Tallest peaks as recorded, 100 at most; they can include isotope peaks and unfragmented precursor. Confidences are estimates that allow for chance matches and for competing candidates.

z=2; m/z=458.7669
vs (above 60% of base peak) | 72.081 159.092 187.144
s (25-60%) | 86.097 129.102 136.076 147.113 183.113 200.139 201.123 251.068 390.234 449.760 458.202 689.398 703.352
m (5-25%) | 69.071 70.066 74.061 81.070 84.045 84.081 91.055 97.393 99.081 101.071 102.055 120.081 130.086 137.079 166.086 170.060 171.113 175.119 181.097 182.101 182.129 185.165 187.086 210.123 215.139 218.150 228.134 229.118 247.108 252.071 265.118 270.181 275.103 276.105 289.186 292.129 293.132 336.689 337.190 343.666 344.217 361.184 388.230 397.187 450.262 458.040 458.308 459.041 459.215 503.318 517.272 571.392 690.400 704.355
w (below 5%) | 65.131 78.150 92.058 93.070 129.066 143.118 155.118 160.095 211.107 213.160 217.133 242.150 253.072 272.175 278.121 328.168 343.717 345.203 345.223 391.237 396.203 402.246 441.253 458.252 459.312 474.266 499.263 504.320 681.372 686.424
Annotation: 147.113 (y1 +K) | 218.150 (y2 +A) | 289.186 (y3 +A) | 390.234 (y4 +T) | 503.318 (y5 +L) | 689.398 (y6 +W) | 345.203 (y6++) | 228.134 (b2 +QV) | 129.102 (y1-H2O) | 130.086 (y1-NH3) | 201.123 (y2-NH3) | 336.689 (y6-NH3++) | 210.123 (b2-H2O) | 211.107 (b2-NH3) | 396.203 (b3-H2O) | 397.187 (b3-NH3) | 681.372 (b6-H2O) | 101.071 (a1) | 200.139 (a2) | 449.760 (parent-H2O++) | 72.081 (V immonium) | 74.061 (T immonium) | 84.045 (Q-NH3 immonium) | 84.081 (K-NH3 immonium) | 86.097 (L/I immonium) | 159.092 (W immonium) | 160.095 (W immonium iso1) | 337.190 (y6-NH3++ iso1) | 391.237 (y4 iso1) | 450.262 (parent-H2O++ iso1) | 504.320 (y5 iso1) | 690.400 (y6 iso1)
Candidates, best first: {"QVWLTAAK": "99%"}
Modifications: none; Mass error: +1.6 ppm; Share of listed intensity explained: 40%; Source protein: AP complex subunit beta (PLOB_00027800, A0ABN8NTD1); Species: Porites lobata; Neutral mass: 915.519 Da

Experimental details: The specimen is from Porites lobata. Sample details: material: coral fragment; extract: host S9 post-mitochondrial protein fraction, tryptic digest. Protease for the digest: trypsin. The peptide ions were fragmented by HCD; the mass spectrometer was Q Exactive.